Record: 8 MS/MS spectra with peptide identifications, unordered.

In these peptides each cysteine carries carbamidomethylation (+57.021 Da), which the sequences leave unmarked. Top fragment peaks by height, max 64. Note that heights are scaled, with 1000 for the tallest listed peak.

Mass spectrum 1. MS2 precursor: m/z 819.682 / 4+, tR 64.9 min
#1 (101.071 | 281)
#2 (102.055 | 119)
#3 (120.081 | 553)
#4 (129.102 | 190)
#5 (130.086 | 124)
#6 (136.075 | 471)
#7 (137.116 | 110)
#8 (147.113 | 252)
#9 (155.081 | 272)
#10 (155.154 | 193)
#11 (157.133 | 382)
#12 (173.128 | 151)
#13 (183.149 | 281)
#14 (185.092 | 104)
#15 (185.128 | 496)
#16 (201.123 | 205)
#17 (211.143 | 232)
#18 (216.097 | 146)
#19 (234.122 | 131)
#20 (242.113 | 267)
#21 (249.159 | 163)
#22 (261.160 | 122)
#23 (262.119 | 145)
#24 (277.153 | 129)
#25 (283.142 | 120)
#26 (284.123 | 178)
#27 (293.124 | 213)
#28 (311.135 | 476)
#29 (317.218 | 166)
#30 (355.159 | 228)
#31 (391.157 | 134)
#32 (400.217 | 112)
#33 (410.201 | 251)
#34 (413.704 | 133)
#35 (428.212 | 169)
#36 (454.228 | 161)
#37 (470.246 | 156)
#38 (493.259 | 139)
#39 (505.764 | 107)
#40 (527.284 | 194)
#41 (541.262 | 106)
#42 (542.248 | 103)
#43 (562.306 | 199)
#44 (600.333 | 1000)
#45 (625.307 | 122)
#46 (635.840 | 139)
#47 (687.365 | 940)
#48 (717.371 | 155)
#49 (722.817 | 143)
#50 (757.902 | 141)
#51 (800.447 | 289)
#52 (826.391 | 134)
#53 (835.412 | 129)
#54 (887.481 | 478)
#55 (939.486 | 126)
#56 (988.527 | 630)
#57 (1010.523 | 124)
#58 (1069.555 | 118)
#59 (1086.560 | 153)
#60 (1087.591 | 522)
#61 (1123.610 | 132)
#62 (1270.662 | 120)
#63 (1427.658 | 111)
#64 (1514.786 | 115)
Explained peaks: 147.113 = y1 +K, 317.218 = y3 +AV, 600.333 = y6 +PGE, 687.365 = y7 +S, 800.447 = y8 +L, 887.481 = y9 +S, 988.527 = y10 +T, 1087.591 = y11 +V, 1514.786 = y16, 757.902 = y16++, 185.128 = b2 +IA, 1010.523 = b9, 505.764 = b9++, 1123.610 = b10 +L, 562.306 = b10++, 1270.662 = b11 +F, 635.840 = b11++, 717.371 = b12++ +Y, 129.102 = y1-H2O, 130.086 = y1-NH3, 157.133 = a2, 155.081 = int PG, 173.128 = int IS-CO, 185.092 = int SP, 201.123 = int IS, 216.097 = int SQ, 242.113 = int PGS, 249.159 = int YI-CO, 261.160 = int LF, 277.153 = int YI, 283.142 = int FY-CO, 284.123 = int PGE, 311.135 = int FY, 355.159 = int PGEA, 428.212 = int PGSSV, 454.228 = int PGEAV, 527.284 = int PGSSVV, 101.071 = imm Q, 102.055 = imm E, 120.081 = imm F, 136.075 = imm Y
First choice: IAPTKNEQQLFYISQPGSSVVTSLSPGEAVK (90%)
Intensity explained: 76%
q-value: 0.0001
Protein: Double-strand break repair protein MRE11 (MRE11, P49959)
Residues whose order the peaks leave open: I1-A2, P3-Q9, I13-Q15, P16-V20, P26-E28, A29-V30

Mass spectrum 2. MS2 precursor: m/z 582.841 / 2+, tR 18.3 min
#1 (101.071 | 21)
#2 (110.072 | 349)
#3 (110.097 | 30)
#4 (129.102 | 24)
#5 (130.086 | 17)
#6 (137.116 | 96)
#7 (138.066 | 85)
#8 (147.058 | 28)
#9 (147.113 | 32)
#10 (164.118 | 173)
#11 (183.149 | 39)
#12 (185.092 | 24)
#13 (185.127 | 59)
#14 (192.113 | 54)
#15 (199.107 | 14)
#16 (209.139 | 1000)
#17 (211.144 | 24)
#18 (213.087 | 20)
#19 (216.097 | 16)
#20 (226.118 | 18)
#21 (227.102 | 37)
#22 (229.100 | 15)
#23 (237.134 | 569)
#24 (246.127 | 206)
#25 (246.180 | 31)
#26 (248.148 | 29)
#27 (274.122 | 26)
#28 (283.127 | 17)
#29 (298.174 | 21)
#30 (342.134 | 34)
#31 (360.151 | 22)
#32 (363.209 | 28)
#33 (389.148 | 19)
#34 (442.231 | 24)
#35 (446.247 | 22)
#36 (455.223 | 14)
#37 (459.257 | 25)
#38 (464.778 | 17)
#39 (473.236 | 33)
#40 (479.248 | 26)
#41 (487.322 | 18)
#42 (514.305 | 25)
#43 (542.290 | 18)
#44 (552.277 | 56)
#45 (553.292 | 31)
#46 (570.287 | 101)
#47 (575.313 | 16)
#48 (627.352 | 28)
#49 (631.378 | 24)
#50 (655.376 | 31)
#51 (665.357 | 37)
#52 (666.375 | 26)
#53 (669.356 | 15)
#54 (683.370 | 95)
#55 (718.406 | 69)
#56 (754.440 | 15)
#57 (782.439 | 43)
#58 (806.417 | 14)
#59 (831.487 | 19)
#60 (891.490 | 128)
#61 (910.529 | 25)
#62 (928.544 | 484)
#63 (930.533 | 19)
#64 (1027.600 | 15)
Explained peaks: 147.113 = y1 +K, 246.180 = y2 +V, 487.322 = y4 +QI, 631.378 = y6 +GS, 718.406 = y7 +S, 831.487 = y8 +L, 928.544 = y9 +P, 464.778 = y9++, 1027.600 = y10 +V, 514.305 = y10++, 237.134 = b2 +HV, 806.417 = b8, 129.102 = y1-H2O, 130.086 = y1-NH3, 910.529 = y9-H2O, 209.139 = a2, 183.149 = int PL-CO, 211.144 = int PL, 216.097 = int SQ, 298.174 = int PLS, 360.151 = int SGSQ, 442.231 = int PLSGS, 570.287 = int PLSGSQ, 101.071 = imm Q, 110.072 = imm H
First choice: HVPLSGSQIVK (99%)
Intensity explained: 64%
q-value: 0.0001
Protein: DNA-directed RNA polymerase I subunit RPA34 (POLR1G, O15446)
Residues whose order the peaks leave open: G6-S7

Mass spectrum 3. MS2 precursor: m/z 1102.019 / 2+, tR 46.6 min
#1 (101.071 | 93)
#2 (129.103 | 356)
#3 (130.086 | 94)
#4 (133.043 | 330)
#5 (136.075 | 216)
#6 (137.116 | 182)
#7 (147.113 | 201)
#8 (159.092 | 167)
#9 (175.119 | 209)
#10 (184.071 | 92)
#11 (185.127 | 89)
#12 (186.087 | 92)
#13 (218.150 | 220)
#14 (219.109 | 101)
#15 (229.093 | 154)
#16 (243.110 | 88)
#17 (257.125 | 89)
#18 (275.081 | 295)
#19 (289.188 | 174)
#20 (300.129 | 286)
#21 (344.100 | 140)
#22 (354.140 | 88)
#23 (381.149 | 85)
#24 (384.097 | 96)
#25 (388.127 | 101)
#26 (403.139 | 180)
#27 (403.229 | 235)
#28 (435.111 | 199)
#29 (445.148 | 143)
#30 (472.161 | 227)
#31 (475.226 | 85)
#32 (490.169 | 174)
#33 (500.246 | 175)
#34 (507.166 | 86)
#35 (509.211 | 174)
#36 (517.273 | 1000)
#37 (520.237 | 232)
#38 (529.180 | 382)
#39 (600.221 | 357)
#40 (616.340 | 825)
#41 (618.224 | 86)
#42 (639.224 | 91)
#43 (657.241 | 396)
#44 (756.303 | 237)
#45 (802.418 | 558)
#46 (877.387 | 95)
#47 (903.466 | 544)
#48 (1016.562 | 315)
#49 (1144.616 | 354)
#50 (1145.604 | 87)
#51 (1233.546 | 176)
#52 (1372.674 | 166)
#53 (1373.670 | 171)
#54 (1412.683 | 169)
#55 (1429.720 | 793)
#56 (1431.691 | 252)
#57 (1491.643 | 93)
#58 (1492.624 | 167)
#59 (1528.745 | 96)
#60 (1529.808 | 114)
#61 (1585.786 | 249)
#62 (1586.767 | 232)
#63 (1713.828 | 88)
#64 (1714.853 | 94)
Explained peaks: 147.113 = y1 +K, 218.150 = y2 +A, 289.188 = y3 +A, 403.229 = y4 +N, 517.273 = y5 +N, 616.340 = y6 +V, 802.418 = y7 +W, 903.466 = y8 +T, 1016.562 = y9 +L, 1144.616 = y11 +GA, 1372.674 = y14 +GGN, 1429.720 = y15 +G, 1585.786 = y17 +GV, 490.169 = b6, 618.224 = b8 +GA, 129.103 = y1-H2O, 130.086 = y1-NH3, 500.246 = y5-NH3, 1412.683 = y15-NH3, 184.071 = b3-H2O, 344.100 = b4-H2O, 472.161 = b6-H2O, 529.180 = b7-H2O, 600.221 = b8-H2O, 657.241 = b9-H2O, 756.303 = b10-H2O, 185.127 = int AL, 186.087 = int NA, 229.093 = int NN, 243.110 = int NGA, 257.125 = int NAA, 275.081 = int GGC, 300.129 = int NNA, 133.043 = imm C(cam), 159.092 = imm W, 1373.670 = y14 iso1
First choice: SGGCGAGAGVGGGNGALTWVNNAAK (99%)
Intensity explained: 73%
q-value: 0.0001
Protein: Isoform Beta-1 of DNA topoisomerase 2-beta (TOP2B, Q02880-2)
Residues whose order the peaks leave open: S1-A6, G7-A8, G9-V10, G12-N14, G15-A16

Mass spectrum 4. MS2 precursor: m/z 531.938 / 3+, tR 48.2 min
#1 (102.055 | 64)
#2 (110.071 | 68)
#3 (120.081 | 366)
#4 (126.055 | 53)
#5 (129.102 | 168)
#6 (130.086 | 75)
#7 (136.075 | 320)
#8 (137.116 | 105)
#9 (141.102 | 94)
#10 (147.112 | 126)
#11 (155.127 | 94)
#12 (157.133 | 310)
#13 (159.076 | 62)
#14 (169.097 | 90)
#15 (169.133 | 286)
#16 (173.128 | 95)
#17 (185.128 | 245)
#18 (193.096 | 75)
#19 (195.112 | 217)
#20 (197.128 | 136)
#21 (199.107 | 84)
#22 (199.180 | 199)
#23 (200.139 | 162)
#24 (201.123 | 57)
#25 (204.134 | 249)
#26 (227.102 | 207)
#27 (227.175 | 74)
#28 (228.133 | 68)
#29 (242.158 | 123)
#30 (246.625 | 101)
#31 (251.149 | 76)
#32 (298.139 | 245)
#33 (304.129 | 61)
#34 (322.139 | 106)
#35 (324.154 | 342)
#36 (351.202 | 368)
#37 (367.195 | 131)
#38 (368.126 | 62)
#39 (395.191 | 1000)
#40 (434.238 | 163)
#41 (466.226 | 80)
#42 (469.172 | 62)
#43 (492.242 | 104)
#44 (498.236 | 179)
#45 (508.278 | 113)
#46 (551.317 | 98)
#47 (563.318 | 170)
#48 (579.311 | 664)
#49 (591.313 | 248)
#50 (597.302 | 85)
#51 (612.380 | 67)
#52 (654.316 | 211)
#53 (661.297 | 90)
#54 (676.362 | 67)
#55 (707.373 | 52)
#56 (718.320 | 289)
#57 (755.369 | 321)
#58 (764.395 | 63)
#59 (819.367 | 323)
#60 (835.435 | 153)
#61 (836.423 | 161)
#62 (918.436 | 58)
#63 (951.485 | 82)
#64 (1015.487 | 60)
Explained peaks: 147.112 = y1 +K, 204.134 = y2 +G, 351.202 = y3 +F, 498.236 = y4 +M(ox), 661.297 = y5 +Y, 718.320 = y6 +G, 819.367 = y7 +T, 918.436 = y8 +V, 1015.487 = y9 +P, 185.128 = b2 +IA, 508.278 = b5 +PPE, 579.311 = b6 +A, 676.362 = b7 +P, 129.102 = y1-H2O, 130.086 = y1-NH3, 434.238 = y4-CH4SO, 597.302 = y5-CH4SO, 755.369 = y7-CH4SO, 951.485 = y9-CH4SO, 157.133 = a2, 551.317 = a6, 298.139 = int PEA, 304.129 = int TGY-H2O, 322.139 = int TGY, 324.154 = int PPE, 368.126 = int GYM(ox), 395.191 = int APPE, 469.172 = int TGYM(ox), 492.242 = int PPEAP, 591.313 = int PPEAPV, 102.055 = imm E, 120.081 = imm F, 136.075 = imm Y
First choice: IAPPEAPVTGYM(ox)FGK (99%)
Intensity explained: 66%
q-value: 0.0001
Protein: Poly [ADP-ribose] polymerase 1 (PARP1, P09874)
Residues whose order the peaks leave open: I1-A2, P3-E5

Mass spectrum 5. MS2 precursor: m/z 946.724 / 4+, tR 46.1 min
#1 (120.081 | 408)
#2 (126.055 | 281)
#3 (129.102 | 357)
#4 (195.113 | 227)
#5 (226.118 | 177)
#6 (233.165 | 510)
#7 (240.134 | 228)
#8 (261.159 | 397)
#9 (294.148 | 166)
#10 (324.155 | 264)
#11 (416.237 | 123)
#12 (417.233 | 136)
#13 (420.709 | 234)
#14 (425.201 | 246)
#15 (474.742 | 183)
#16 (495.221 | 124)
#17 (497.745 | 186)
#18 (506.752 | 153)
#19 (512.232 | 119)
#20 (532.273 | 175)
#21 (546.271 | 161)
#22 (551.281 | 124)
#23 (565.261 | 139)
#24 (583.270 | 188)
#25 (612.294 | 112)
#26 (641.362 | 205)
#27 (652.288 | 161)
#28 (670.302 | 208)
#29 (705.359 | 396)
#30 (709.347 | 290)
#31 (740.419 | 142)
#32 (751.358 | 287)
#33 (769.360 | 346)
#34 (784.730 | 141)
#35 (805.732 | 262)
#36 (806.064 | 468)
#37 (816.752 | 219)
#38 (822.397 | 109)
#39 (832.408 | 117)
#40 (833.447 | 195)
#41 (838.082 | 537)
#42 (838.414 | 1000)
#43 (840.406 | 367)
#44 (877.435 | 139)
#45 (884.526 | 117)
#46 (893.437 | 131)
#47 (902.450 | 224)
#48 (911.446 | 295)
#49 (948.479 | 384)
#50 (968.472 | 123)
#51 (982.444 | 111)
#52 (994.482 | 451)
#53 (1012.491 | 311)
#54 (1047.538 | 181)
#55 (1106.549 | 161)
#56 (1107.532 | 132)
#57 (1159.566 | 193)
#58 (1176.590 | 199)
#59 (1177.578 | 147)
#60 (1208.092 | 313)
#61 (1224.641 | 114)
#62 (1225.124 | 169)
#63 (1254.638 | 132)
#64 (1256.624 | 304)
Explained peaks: 294.148 = y2 +M(ox)K, 495.221 = y4 +SN, 705.359 = y6 +PL, 833.447 = y7 +K, 417.233 = y7++, 948.479 = y8 +D, 474.742 = y8++, 1106.549 = y10 +SA, 1177.578 = y11 +A, 902.450 = y18++, 1159.566 = y24++, 1208.092 = y25++ +P, 805.732 = y25+++, 1256.624 = y26++ +P, 838.082 = y26+++, 261.159 = b2 +IF, 129.102 = y1-H2O, 641.362 = y6-CH4SO, 893.437 = y18-H2O++, 1254.638 = b13-H2O, 233.165 = a2, 240.134 = int APA, 324.155 = int PPE, 425.201 = int PPET, 512.232 = int PPETS, 551.281 = int PPPSTA, 583.270 = int PPETSA, 120.081 = imm F, 806.064 = y25+++ iso1, 838.414 = y26+++ iso1
First choice: IFPPETSASVAATPPPSTASAPAAVNSSASADKPLSNM(ox)K (90%)
Intensity explained: 56%
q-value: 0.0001
Protein: Poly [ADP-ribose] polymerase 1 (PARP1, P09874)
Residues whose order the peaks leave open: I1-F2, P3-T13, P16-A21, P22-S28, S30-A31, P34-L35, S36-N37, M38-K39

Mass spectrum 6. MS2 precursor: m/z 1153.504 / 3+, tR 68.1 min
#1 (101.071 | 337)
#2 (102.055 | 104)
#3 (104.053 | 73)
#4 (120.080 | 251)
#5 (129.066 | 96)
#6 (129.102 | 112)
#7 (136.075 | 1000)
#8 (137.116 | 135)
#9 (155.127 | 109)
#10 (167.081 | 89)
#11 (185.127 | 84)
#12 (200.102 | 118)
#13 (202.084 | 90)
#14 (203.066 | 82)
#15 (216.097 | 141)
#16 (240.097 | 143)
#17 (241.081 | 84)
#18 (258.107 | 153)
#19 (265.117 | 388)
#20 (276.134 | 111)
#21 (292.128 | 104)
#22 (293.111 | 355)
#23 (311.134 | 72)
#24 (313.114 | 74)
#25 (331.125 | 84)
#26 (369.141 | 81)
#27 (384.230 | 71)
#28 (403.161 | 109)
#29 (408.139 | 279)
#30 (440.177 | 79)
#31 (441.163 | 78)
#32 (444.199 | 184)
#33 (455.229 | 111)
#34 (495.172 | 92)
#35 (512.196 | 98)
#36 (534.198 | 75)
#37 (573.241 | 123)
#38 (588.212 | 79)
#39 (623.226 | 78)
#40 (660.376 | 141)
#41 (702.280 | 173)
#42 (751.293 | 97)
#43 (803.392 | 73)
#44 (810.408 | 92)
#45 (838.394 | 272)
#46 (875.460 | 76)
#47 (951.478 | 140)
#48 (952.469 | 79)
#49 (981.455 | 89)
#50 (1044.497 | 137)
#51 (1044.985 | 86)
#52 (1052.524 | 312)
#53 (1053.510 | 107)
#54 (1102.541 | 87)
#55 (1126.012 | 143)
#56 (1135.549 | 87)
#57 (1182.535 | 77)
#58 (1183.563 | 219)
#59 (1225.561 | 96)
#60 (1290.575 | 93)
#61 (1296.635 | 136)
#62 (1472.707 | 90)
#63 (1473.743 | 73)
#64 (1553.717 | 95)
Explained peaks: 1296.635 = y10, 1553.717 = y12 +EQ, 1044.497 = y17++, 1126.012 = y18++ +Y, 1225.561 = y20++ +AQ, 293.111 = b2 +YE, 408.139 = b3 +D, 495.172 = b4 +S, 623.226 = b5 +Q, 751.293 = b6 +Q, 129.102 = y1-H2O, 265.117 = a2, 292.128 = int YGA, 313.114 = int DSQ-H2O, 331.125 = int DSQ, 101.071 = imm Q, 102.055 = imm E, 104.053 = imm M, 120.080 = imm F, 136.075 = imm Y
First choice: YEDSQQEEAQYGAMFQEQLM(ox)TLKEECEK (90%)
Intensity explained: 45%
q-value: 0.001
Protein: Nuclear mitotic apparatus protein 1 (NUMA1, Q14980)
Residues whose order the peaks leave open: Y1-E2, A9-Q10, G12-Q16, E17-Q18, L19-K28

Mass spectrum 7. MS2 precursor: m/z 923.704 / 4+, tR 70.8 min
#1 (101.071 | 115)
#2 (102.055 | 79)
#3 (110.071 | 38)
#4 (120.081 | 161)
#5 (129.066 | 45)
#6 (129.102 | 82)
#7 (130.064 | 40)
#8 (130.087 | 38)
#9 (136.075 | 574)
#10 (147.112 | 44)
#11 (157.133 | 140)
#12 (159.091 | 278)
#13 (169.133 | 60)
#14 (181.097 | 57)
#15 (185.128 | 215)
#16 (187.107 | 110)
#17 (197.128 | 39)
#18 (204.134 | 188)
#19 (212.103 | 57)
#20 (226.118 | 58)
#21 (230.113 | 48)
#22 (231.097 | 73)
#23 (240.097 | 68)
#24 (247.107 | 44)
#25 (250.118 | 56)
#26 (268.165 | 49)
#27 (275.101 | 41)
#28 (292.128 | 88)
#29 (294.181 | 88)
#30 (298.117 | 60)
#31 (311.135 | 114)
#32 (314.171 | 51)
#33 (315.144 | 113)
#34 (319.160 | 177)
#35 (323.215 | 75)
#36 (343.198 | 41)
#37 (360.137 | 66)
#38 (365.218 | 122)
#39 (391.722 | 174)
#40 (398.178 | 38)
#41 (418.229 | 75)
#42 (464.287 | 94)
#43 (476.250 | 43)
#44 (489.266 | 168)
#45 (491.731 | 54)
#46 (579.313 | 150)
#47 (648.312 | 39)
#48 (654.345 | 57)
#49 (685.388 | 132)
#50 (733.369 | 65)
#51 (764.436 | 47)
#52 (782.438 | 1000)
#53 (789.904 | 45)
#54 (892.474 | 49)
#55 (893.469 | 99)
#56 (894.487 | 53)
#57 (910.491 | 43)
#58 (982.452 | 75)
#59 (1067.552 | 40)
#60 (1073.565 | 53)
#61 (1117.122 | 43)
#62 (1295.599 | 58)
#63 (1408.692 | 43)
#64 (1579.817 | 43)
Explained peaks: 147.112 = y1 +K, 204.134 = y2 +G, 319.160 = y3 +D, 418.229 = y4 +V, 489.266 = y5 +A, 685.388 = y7 +PV, 343.198 = y7++, 782.438 = y8 +P, 391.722 = y8++, 910.491 = y9 +Q, 1073.565 = y10 +Y, 185.128 = b2 +LA, 314.171 = b3 +E, 648.312 = b11++, 1408.692 = b12 +L, 733.369 = b13++ +G, 789.904 = b14++ +L, 129.102 = y1-H2O, 130.087 = y1-NH3, 187.107 = y2-NH3, 764.436 = y8-H2O, 893.469 = y9-NH3, 157.133 = a2, 169.133 = int PV-CO, 197.128 = int PV, 212.103 = int QT-H2O, 226.118 = int PQ, 230.113 = int QT, 231.097 = int TE, 268.165 = int PVA, 292.128 = int YQ, 294.181 = int PPV, 315.144 = int WQ, 360.137 = int TEE, 365.218 = int PPVA, 464.287 = int PPVAV, 579.313 = int PPVAVD, 101.071 = imm Q, 102.055 = imm E, 120.081 = imm F, 136.075 = imm Y, 159.091 = imm W
First choice: LAEPQLREENDLGLFGYWQTEEYQPPVAVDGK (90%)
Intensity explained: 82%
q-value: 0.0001
Protein: DNA repair protein complementing XP-C cells (XPC, Q01831)
Residues whose order the peaks leave open: L1-A2, P4-D11, F15-E22, P26-V27

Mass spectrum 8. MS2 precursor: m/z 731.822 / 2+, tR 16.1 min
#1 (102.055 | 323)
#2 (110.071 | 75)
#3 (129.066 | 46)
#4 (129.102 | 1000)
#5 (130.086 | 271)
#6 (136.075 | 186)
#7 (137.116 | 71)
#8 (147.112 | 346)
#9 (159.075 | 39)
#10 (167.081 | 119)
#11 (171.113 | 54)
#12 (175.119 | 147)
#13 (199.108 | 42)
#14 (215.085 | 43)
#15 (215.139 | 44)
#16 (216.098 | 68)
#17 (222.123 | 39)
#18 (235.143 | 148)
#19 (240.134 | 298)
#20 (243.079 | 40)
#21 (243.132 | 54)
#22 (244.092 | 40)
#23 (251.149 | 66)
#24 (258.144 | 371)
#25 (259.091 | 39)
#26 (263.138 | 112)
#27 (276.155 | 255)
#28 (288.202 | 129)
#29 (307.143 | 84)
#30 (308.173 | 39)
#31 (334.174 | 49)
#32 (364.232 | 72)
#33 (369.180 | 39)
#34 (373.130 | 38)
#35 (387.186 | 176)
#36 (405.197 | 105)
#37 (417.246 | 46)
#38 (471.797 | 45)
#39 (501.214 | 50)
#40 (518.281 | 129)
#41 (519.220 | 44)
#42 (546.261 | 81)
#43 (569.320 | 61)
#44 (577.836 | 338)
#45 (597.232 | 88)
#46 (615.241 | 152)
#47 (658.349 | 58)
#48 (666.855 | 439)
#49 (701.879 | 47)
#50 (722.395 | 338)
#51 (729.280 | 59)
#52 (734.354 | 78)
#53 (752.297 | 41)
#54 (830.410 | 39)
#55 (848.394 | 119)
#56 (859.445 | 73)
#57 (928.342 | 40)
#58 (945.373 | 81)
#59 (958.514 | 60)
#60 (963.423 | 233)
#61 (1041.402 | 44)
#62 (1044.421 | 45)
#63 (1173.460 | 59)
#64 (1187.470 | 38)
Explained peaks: 147.112 = y1 +K, 276.155 = y2 +E, 405.197 = y3 +E, 518.281 = y4 +L, 734.354 = y6 +SE, 848.394 = y7 +N, 963.423 = y8 +D, 546.261 = y9++ +K, 243.079 = b2 +(pyro)-QM, 615.241 = b5 +EKD, 729.280 = b6 +N, 129.102 = y1-H2O, 130.086 = y1-NH3, 258.144 = y2-H2O, 387.186 = y3-H2O, 597.232 = b5-H2O, 215.085 = a2, 501.214 = int ELEE, 102.055 = imm E
First choice: (pyro)-QMEKDNSELEEK (99%)
Intensity explained: 49%
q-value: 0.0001
Protein: DNA repair protein RAD50 (RAD50, Q92878)
Residues whose order the peaks leave open: Q1-M2, S7-E8

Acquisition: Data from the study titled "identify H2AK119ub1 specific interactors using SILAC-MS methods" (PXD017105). The analysed material came from Homo sapiens. Recorded for this sample: strain: HEK293T; material: nuclear extract pull-down; extract: mononucleosome pull-down, in-gel digest; bait: H2AK119ub1 mononucleosome and unmodified H2A mononucleosome mixed. Peptides were produced with trypsin as the protease. Fragmentation: HCD; instrument: Q Exactive.